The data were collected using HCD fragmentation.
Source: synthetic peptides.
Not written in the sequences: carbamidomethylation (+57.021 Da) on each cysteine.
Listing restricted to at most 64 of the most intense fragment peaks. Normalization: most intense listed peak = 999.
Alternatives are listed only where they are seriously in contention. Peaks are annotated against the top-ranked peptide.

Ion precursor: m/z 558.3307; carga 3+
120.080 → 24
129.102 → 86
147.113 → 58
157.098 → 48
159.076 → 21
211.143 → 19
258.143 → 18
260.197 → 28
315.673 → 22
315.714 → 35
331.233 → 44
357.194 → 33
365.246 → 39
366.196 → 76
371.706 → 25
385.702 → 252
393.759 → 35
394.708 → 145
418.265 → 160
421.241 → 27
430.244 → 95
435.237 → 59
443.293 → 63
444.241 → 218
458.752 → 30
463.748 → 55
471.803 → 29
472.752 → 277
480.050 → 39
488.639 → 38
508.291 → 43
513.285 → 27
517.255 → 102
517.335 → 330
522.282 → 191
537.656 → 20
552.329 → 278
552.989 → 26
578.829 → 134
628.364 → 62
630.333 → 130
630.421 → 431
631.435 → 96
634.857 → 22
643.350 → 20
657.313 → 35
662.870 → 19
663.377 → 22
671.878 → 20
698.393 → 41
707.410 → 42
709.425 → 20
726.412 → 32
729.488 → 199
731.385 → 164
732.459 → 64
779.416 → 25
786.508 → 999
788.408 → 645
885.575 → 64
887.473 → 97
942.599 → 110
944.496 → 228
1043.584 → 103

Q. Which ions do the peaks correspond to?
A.
m/z 786.508: y8
m/z 788.408: b7
m/z 630.421: y6
m/z 517.335: y5
m/z 552.329: prec-18^3+
m/z 472.752: b9^2+
m/z 385.702: b7-18^2+
m/z 944.496: b9
m/z 444.241: b8^2+
m/z 729.488: y7
m/z 522.282: b10^2+
m/z 731.385: b6
m/z 418.265: y4
m/z 394.708: b7^2+
m/z 578.829: b11^2+
m/z 630.333: b5
m/z 942.599: y10
m/z 517.255: b4
m/z 887.473: b8
m/z 129.102: y1-18
m/z 366.196: b6^2+
m/z 885.575: y9
m/z 443.293: y9^2+
m/z 628.364: b12^2+
m/z 435.237: b8-18^2+
m/z 147.113: y1
m/z 463.748: b9-18^2+
m/z 157.098: internal-GV
m/z 331.233: y3
m/z 698.393: b14-18^2+
m/z 365.246: y7^2+
m/z 315.714: y6^2+
m/z 393.759: y8^2+
m/z 357.194: b6-18^2+
m/z 471.803: y10^2+
m/z 260.197: y2
m/z 513.285: b10-18^2+
m/z 663.377: b13-18^2+ isotope
m/z 315.673: b5^2+
m/z 159.076: b2^2+
m/z 671.878: b13^2+
m/z 662.870: b13-18^2+
m/z 258.143: internal-TGV

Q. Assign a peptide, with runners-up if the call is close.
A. RCSLLTGVGVLVSALK, 0.99

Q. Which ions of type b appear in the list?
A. b2, b4, b5, b6, b7, b8, b9, b10, b11, b12 and b13.

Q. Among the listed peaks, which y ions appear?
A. y1, y2, y3, y4, y5, y6, y7, y8, y9 and y10.